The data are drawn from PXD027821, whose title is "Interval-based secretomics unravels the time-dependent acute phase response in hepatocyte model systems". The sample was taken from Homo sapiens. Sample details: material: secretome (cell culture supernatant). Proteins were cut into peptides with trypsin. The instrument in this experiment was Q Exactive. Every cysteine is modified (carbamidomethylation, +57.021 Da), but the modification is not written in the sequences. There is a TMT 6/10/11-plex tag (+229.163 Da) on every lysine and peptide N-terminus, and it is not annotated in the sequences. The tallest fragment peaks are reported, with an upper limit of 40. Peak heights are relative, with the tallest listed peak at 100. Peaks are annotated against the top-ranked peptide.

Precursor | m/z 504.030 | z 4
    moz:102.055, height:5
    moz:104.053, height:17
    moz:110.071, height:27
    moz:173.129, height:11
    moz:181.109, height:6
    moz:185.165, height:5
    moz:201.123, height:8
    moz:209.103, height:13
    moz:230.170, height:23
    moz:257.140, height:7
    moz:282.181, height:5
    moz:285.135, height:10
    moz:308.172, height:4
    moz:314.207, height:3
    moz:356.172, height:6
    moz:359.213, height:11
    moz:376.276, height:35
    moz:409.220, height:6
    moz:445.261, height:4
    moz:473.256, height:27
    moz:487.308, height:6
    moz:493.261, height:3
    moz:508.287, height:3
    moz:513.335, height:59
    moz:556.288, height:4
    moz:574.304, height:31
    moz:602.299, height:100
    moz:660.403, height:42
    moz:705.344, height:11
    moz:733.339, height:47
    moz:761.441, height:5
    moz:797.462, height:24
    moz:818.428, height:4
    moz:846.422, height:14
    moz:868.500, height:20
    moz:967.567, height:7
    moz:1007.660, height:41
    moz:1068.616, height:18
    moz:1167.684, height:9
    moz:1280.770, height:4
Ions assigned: 376.276 [y1 +K]; 513.335 [y2 +H]; 660.403 [y3 +F]; 797.462 [y4 +H]; 868.500 [y5 +A]; 967.567 [y6 +V]; 1068.616 [y7 +T]; 1167.684 [y8 +V]; 1280.770 [y9 +L]; 359.213 [b1 +E]; 473.256 [b2 +N]; 602.299 [b3 +E]; 733.339 [b4 +M]; 846.422 [b5 +L]; 445.261 [a2]; 574.304 [a3]; 705.344 [a4]; 818.428 [a5]; 173.129 [internal VT-CO]; 181.109 [internal AH-CO]; 201.123 [internal VT]; 209.103 [internal AH]; 257.140 [internal HF-CO]; 285.135 [internal HF]; 308.172 [internal VAH]; 314.207 [internal LVT]; 356.172 [internal AHF]; 409.220 [internal TVAH]; 102.055 [immonium E]; 104.053 [immonium M]; 110.071 [immonium H]; 230.170 [tag ion]
Best candidate: ENEMLVTVAHFHK 99%
Chemical formula: C85[13C]8H147N21[15N]2O24S; Intensity explained: 90%; Source protein: Ubiquitin carboxyl-terminal hydrolase 7 (USP7, Q93009); Organism: Homo sapiens; Order not shown by the fragments: none